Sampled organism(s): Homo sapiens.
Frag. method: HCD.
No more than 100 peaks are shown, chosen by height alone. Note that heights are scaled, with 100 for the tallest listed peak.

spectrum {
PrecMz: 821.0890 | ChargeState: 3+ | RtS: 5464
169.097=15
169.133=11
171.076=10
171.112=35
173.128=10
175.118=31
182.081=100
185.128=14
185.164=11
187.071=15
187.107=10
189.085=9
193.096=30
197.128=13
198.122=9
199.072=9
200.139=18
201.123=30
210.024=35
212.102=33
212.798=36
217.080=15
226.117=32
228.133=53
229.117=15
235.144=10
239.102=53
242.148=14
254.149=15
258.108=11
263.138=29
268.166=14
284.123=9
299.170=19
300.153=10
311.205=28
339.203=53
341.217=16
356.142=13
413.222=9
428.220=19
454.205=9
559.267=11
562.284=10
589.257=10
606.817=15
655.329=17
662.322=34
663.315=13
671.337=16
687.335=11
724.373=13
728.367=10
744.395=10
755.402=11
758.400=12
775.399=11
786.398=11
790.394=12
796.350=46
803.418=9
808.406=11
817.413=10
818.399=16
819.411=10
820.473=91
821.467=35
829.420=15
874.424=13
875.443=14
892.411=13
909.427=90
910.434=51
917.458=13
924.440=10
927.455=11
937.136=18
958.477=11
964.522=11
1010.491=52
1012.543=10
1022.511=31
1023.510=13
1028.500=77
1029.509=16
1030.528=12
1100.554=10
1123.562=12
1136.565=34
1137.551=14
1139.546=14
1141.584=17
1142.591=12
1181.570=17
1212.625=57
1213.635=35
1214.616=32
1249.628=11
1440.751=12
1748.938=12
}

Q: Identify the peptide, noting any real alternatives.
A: IGPAPAFTGDTIALNIIKGNEEGY
Certainty: 99%

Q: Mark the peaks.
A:
182.081 → y(1)
239.102 → y(2)
796.350 → y(7)
909.427 → y(8)
1022.511 → y(9)
1136.565 → y(10)
1249.628 → y(11)
171.112 → b(2)
268.166 → b(3)
339.203 → b(4)
755.402 → b(8)
927.455 → b(10)
1028.500 → b(11)
1141.584 → b(12)
1212.625 → b(13)
892.411 → y(8)-NH3
1137.551 → y(22)-NH3++
1010.491 → b(11)-H2O
1123.562 → b(12)-H2O
311.205 → a(4)
226.117 → internal GPA
299.170 → internal ALN
341.217 → internal LNI
589.257 → internal PAFTGD
910.434 → y(8) isotope
1023.510 → y(9) isotope
1029.509 → b(11) isotope
1142.591 → b(12) isotope
1213.635 → b(13) isotope

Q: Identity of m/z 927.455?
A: Peak at m/z 927.455, assigned b(10): the first 10 residues (IGPAPAFTGD), charge 1+.

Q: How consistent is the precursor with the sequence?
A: The calculated m/z equals 821.0918; accordingly, the error equals -3.4 ppm.